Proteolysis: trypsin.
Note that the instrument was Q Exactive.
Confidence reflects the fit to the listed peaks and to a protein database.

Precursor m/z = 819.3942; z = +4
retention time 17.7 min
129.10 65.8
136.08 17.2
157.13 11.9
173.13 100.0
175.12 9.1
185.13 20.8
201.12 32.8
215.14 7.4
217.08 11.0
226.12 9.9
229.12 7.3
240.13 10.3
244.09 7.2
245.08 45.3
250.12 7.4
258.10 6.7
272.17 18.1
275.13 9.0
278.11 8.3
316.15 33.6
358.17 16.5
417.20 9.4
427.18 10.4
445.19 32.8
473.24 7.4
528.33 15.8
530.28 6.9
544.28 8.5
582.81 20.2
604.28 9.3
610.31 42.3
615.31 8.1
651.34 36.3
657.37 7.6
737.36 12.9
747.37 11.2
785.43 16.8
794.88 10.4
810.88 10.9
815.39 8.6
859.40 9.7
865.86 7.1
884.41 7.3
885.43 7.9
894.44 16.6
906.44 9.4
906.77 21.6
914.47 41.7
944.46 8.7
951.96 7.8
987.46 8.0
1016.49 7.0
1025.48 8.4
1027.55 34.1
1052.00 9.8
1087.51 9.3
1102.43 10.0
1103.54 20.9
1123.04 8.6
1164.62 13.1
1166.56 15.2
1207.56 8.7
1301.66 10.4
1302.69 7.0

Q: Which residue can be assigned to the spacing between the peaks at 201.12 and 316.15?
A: Gap of 115.03 observed, consistent with residue mass 115.03 for aspartate (D).

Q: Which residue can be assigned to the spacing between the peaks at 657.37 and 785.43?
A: They sit 128.06 apart, and that matches glutamine (Q) (residue mass 128.06).

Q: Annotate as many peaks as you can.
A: 157.13 IA-CO internal | 173.13 a2 | 175.12 y1 | 185.13 IA internal | 201.12 b2 | 217.08 DE-CO internal | 229.12 LD internal | 245.08 DE internal | 272.17 y2 | 316.15 b3 | 417.20 a4 | 427.18 b4-H2O | 445.19 b4 | 528.33 y4 | 582.81 y9²⁺ | 651.34 y10²⁺ | 657.37 y5 | 737.36 y12²⁺ | 785.43 y6 | 794.88 y13²⁺ | 815.39 b8 | 885.43 y15-H2O²⁺ | 894.44 y15²⁺ | 906.44 y25³⁺ | 914.47 y7 | 951.96 y16²⁺ | 987.46 b20²⁺ | 1016.49 y17²⁺ | 1025.48 y28³⁺ | 1027.55 y8 | 1052.00 y18²⁺ | 1087.51 y19²⁺ | 1123.04 y20²⁺ | 1164.62 y9 | 1166.56 y21²⁺ | 1301.66 y10

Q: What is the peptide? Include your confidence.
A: SLDEIAGEKSAAAEDAKDGDHHIEQEQKPR (0.99)

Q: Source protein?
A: RNA-binding protein Vip1 (AA0117_g870, A0A177DWJ5, Alternaria alternata), residues 77 to 106.

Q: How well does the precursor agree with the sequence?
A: From the calculated m/z, 819.3947, an error of -0.6 ppm follows.

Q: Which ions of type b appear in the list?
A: b2, b3, b4, b8 and b20.

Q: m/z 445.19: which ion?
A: Ion b4 is the peak at m/z 445.19: the first 4 residues (SLDE), charge 1+.